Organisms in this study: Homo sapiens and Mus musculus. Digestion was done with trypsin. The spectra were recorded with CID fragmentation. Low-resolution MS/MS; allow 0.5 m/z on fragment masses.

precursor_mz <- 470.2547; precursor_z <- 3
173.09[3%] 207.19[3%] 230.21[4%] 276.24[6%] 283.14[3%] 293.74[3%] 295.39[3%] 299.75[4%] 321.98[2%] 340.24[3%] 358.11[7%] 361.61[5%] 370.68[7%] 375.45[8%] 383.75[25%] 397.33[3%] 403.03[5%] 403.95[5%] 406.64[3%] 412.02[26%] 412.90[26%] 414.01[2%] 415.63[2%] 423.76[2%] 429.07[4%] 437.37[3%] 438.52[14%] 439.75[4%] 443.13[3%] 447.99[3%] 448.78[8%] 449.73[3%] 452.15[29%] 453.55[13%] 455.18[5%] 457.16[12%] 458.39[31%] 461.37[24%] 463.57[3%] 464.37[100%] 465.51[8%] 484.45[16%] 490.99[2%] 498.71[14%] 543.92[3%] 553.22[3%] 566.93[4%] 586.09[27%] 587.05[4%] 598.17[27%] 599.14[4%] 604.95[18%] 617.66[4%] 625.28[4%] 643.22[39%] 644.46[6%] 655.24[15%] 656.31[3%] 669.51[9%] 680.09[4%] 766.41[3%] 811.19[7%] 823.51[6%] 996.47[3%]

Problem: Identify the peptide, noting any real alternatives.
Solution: (tmt)-QVEGPANAHTR [firm, 99%]

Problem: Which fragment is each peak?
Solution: p-H2O+++ at 464.37 | b4 at 643.22 | b3 at 586.09 | y5 at 598.17 | y8++ at 412.02 | y7++ at 383.75 | b8++ at 498.71 | b2 at 457.16 | b6 at 811.19 | b1 at 358.11 | b3 isotope at 587.05 | b10++ at 617.66 | y5 isotope at 599.14 | b4-H2O at 625.28 | y5++ at 299.75 | b8 at 996.47 | y7 at 766.41